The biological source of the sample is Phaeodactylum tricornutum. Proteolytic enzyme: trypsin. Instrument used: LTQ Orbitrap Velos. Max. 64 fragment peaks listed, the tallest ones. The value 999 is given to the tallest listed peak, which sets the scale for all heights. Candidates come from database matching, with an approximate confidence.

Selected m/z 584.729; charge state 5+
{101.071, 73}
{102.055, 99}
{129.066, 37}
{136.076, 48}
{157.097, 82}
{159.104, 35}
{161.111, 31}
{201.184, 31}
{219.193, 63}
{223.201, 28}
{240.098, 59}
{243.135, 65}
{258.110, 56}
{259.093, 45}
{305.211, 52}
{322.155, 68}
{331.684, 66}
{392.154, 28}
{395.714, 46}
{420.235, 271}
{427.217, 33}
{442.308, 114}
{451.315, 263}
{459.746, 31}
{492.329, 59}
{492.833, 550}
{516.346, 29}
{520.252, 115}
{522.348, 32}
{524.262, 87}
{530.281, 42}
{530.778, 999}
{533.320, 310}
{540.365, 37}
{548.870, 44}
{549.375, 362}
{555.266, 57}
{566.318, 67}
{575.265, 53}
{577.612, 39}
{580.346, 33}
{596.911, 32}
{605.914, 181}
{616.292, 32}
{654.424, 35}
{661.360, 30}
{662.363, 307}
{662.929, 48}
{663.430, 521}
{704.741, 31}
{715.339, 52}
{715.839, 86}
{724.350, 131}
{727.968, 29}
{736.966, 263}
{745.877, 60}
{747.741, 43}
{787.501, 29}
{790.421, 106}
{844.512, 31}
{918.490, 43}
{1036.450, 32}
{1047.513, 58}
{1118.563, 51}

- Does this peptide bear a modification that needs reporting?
  Yes. Modification entry: an iTRAQ 8-plex tag on the N-terminus, an iTRAQ 8-plex tag on K16 and an iTRAQ 8-plex tag on K17.

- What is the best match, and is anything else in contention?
  [iTRAQ8plex]-DLEQQEANNTFDLLTK[iTRAQ8plex]K[iTRAQ8plex] (confident, 99%)

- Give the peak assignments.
  101.07 Q immonium, 102.06 E immonium, 305.21 tag ion, 420.24 b1, 442.31 y2++, 451.32 y1, 492.83 y3++, 533.32 b2, 540.37 y4-H2O++, 549.38 y4++, 596.91 y5-H2O++, 605.91 y5++, 654.42 y6-H2O++, 662.36 b3, 663.43 y6++, 727.97 y7-H2O++, 736.97 y7++, 787.50 y8++, 790.42 b4, 844.51 y9++, 918.49 b5, 1047.51 b6, 1118.56 b7